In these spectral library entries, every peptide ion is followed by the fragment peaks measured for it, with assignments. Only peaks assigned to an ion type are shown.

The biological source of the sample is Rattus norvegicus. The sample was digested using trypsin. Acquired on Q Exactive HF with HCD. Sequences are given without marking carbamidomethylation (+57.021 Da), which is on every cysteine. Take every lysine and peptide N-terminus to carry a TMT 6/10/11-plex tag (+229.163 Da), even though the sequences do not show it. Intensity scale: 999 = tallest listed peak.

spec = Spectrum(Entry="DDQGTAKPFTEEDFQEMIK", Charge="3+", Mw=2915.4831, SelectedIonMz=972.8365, peaks=[(230.17, 664, "tag ion"), (345.20, 164, "b1"), (376.28, 999, "y1"), (460.23, 492, "b2"), (489.36, 260, "y2"), (587.83, 784, "b7++"), (620.40, 273, "y3"), (709.88, 175, "b9++"), (749.44, 203, "y4"), (760.42, 140, "b10++"), (824.93, 235, "b11++"), (877.50, 145, "y5"), (889.46, 181, "b12++"), (946.97, 649, "b13++"), (966.83, 395, "precursor-H2O+++"), (1020.50, 175, "b14++"), (1024.57, 380, "y6"), (1084.54, 166, "b15++"), (1139.60, 172, "y7"), (1149.06, 234, "b16++"), (1174.64, 154, "b7"), (1214.58, 208, "b17++"), (1229.15, 162, "y17++"), (1379.69, 194, "y9-H2O"), (1480.73, 148, "y10-H2O"), (1742.87, 223, "y12")])
Match probability: 99%

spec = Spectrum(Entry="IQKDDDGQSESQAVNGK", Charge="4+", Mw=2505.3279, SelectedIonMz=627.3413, peaks=[(101.07, 125, "Q immonium"), (102.06, 131, "E immonium"), (199.07, 110, "internal SE-H2O"), (216.10, 111, "internal QS"), (217.08, 81, "internal SE"), (230.17, 172, "tag ion"), (274.17, 39, "y3++"), (376.28, 174, "y1"), (433.30, 579, "y2"), (472.30, 80, "b4++"), (529.82, 89, "b5++"), (530.32, 183, "y3-NH3"), (547.34, 999, "y3"), (587.33, 280, "b6++"), (615.84, 104, "b7++"), (629.39, 62, "y4-NH3"), (646.41, 279, "y4"), (679.87, 488, "b8++"), (700.42, 44, "y5-NH3"), (714.38, 175, "b9-H2O++"), (717.45, 130, "y5"), (723.39, 179, "b9++"), (778.91, 71, "b10-H2O++"), (779.39, 66, "b10-NH3++"), (787.91, 360, "b10++"), (822.42, 146, "b11-H2O++"), (831.43, 189, "b11++"), (886.45, 82, "b12-H2O++"), (895.45, 290, "b12++"), (930.98, 220, "b13++")])
Match probability: 99%